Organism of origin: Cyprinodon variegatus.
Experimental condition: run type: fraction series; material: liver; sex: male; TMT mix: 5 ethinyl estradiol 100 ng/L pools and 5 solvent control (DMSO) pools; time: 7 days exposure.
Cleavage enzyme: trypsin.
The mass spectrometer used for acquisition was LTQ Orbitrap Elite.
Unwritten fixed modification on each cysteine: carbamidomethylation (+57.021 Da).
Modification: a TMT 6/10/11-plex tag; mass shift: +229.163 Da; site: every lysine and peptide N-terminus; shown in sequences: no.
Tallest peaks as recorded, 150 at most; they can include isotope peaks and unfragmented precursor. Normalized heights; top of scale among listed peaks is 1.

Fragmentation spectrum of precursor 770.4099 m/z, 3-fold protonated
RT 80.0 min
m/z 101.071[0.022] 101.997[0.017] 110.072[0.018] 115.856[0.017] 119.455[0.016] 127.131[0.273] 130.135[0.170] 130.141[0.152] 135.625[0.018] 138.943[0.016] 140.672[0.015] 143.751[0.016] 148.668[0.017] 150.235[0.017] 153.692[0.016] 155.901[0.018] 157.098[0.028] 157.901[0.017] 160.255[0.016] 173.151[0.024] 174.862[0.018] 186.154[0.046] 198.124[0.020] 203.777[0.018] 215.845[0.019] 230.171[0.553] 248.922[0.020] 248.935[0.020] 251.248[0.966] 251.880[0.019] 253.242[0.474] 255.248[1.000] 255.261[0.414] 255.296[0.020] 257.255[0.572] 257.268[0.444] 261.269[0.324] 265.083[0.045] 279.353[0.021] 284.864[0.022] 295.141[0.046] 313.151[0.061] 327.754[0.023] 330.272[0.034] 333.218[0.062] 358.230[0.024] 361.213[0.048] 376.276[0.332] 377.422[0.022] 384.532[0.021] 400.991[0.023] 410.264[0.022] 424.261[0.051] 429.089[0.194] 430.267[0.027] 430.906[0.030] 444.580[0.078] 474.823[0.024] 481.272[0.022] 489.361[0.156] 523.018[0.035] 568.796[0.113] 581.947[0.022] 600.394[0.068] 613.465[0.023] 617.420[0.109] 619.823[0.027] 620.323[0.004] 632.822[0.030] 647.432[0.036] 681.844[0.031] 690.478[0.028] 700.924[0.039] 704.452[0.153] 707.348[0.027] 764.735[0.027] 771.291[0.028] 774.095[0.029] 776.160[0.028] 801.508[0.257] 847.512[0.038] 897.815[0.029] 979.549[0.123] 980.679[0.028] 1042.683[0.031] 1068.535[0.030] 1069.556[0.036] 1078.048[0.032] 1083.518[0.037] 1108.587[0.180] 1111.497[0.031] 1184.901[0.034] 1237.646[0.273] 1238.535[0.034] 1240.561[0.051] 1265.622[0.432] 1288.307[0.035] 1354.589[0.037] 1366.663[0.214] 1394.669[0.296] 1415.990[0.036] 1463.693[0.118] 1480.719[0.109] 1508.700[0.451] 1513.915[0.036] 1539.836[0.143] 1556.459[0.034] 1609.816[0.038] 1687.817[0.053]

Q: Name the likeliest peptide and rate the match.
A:
1. MKECEEENPSQLK [firm, 99%]

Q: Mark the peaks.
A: Q immonium 101.071, tag reporter 127.131, tag reporter 130.135, tag reporter 130.141, cleaved tag 230.171, internal-PSQ-H2O 295.141, internal-PSQ 313.151, a1+ 333.218, b1+ 361.213, y1+ 376.276, b3++ 424.261, y2+ 489.361, b5++ 568.796, y3-NH3+ 600.394, y3+ 617.420, a2+ 690.478, y4+ 704.452, precursor-NH3+++ 764.735, y5+ 801.508, b3+ 847.512, b6+ 1265.622, b7+ 1394.669, a8+ 1480.719, b8+ 1508.700

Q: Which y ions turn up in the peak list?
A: y1, y2, y3, y4 and y5.